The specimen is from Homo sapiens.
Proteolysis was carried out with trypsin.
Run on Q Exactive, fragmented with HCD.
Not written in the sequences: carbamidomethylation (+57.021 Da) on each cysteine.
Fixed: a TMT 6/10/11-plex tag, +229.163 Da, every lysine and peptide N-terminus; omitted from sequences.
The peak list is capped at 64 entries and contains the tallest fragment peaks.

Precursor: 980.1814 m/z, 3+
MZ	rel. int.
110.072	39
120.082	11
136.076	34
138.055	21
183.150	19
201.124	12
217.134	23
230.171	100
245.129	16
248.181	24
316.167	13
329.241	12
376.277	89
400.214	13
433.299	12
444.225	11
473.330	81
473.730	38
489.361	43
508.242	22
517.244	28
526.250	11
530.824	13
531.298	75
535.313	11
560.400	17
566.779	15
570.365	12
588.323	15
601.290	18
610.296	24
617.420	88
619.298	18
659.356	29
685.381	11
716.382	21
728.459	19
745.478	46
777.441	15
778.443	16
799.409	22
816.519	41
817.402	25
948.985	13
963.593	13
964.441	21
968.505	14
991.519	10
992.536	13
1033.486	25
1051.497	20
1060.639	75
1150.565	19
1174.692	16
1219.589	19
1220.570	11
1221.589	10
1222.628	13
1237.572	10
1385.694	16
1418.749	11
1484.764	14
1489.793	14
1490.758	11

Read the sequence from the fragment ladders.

Precursor (3+) at m/z 980.1814: neutral mass 2937.522 Da.

y series, reading in from the C-terminus, initial value water plus a proton (19.018):
y1 376.277: +357.259 = K(+229.16)
y2 489.361: +113.084 = L/I
y3 560.400: +71.039 = A
y4 617.420: +57.020 = G
y5 745.478: +128.058 = Q
y6 816.519: +71.041 = A
y7 963.593: +147.074 = F
y8 1060.639: +97.046 = P
y9 1174.692: +114.053 = N
y11 1418.749: +244.057 = a gap, perhaps D + E
y12 1489.793: +71.044 = A
From the final y ion to the whole peptide (MH+): 1448.74 = a gap, left open

b series (read from the N-terminus; start 1.007, a proton):
b1 329.241: +328.234 = V with the terminal +229.16
b3 531.298: +202.057 = a gap, perhaps D + S
b4 588.323: +57.025 = G
b5 659.356: +71.033 = A
b6 716.382: +57.026 = G
b 1051.497: +335.115 = a gap, left open
b 1150.565: +99.068 = V

Between the cleavages of b 1150.565 and y 1489.793, by the precursor mass: 299.18 = a gap, perhaps L/I + W

Result: V[202.057]GAG[335.115]V[299.18]A[244.057]NPFAQGALK, incomplete where a mass is shown. Mass does not tell L from I, so L stands for either.

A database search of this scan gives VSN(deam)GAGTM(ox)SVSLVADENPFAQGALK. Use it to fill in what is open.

202.057: SN(deam), 202.059 by calculation
335.115: TM(ox)S, 335.115 by calculation
299.18: SLV, 299.185 by calculation
244.057: DE, 244.070 by calculation
Peptide mass: 2937.516 Da (calculated).

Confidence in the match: very high
Interpreted peaks: 120.082 is imm F, 201.124 is internal SL, 217.134 is internal PF-CO, 230.171 is tag ion, 245.129 is internal PF, 316.167 is internal PFA, 329.241 is b1+, 376.277 is y1+, 444.225 is internal PFAQ, 489.361 is y2+, 530.824 is y8++, 531.298 is b3+, 560.400 is y3+, 588.323 is b4+, 617.420 is y4+, 659.356 is b5+, 716.382 is b6+, 728.459 is y5-NH3+, 745.478 is y5+, 799.409 is b7-H2O+, 816.519 is y6+, 963.593 is y7+, 1033.486 is b9-H2O+, 1051.497 is b9+, 1060.639 is y8+, 1150.565 is b10+, 1174.692 is y9+, 1219.589 is b11-H2O+, 1220.570 is b11-NH3+, 1418.749 is y11+, 1489.793 is y12+